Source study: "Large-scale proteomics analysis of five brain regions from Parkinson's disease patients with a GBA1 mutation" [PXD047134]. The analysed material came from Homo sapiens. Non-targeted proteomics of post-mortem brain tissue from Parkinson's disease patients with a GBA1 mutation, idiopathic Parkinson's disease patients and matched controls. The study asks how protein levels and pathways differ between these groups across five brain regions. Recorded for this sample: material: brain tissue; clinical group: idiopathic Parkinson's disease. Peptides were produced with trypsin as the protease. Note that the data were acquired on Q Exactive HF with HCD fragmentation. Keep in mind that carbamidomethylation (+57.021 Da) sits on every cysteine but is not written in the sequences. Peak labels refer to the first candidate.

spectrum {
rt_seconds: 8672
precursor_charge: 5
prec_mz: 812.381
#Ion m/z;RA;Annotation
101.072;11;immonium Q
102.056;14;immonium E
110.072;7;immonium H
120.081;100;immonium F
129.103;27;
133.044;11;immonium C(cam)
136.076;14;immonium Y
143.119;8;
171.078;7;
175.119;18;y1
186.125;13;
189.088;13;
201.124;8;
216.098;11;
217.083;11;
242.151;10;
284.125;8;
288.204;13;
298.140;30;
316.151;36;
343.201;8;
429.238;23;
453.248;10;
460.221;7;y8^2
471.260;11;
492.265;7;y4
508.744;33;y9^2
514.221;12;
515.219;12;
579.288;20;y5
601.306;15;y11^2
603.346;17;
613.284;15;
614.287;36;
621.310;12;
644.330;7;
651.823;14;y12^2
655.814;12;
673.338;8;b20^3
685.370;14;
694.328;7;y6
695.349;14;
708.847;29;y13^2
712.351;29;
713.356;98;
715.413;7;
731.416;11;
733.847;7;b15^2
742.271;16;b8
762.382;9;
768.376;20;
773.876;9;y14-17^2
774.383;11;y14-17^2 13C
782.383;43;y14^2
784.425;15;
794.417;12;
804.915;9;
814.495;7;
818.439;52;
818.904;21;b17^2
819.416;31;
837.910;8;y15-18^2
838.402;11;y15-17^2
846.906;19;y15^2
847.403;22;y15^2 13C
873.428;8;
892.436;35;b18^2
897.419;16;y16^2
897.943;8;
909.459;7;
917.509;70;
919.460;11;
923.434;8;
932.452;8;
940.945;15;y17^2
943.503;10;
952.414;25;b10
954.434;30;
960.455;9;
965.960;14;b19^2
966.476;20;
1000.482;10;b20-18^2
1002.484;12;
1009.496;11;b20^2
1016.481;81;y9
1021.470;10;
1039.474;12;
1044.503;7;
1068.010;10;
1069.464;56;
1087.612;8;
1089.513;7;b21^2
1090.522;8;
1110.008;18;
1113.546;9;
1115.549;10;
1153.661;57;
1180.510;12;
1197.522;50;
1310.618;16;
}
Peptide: DNSGSHGSPISGKLEGIFFSCSTEFNTGKPPQDSPYGR
How sure: confident, 99%
Calculated mass: 4056.8548 Da
Matched intensity: 37%
Bond coverage: 20 of 37
From protein: Phytanoyl-CoA hydroxylase-interacting protein-like (PHYHIPL, Q96FC7)
Residues: 212-249
Organism: Homo sapiens
Neutral mass: 4056.869 Da
Likely also present: DSLLQDGEFSMDLR [z=2] - y2 at 288.204, b3 at 316.151, b4 at 429.238, y6 at 768.376, y8 at 954.434, y9 at 1069.464, y10 at 1197.522